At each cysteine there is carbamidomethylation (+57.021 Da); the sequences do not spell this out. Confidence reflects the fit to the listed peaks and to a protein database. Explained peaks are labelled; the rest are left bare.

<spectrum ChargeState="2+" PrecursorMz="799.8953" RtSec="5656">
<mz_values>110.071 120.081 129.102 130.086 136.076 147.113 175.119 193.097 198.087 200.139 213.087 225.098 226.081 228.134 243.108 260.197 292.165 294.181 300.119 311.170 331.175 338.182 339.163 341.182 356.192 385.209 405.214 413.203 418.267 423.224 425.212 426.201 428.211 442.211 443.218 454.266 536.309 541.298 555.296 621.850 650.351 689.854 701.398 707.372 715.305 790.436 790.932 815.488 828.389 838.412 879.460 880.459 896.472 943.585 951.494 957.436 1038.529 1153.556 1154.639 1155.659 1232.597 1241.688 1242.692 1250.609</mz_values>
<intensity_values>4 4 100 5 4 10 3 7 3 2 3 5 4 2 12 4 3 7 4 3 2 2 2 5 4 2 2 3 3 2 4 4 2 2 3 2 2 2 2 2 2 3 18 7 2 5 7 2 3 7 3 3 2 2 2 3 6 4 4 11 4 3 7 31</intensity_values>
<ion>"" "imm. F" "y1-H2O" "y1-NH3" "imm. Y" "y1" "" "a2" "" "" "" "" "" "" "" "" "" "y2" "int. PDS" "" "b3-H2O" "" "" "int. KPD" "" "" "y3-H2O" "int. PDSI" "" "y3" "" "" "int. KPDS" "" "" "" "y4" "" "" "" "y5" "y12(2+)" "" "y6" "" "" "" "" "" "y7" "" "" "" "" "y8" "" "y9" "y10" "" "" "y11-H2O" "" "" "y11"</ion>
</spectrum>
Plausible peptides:
  GYKPDSIMGNLEFK | 99%
Precursor error: -3.1 ppm; Intensity explained: 59%; Backbone bonds with an ion: 12 of 13; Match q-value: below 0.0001; Order not shown by the fragments: G1-Y2
Further peaks fit a co-eluting peptide: QNISPDKIPWSALK, 2+, precursor 798.94. Ions: b2 243.108, y2 260.197, b3 356.192, y4 418.267, y6 701.398, y11 1241.688

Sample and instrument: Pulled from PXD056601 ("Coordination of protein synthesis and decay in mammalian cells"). The sample derives from Mus musculus. The digesting enzyme was trypsin. Mass spectrometer: Orbitrap Exploris 480. Fragmentation method: HCD.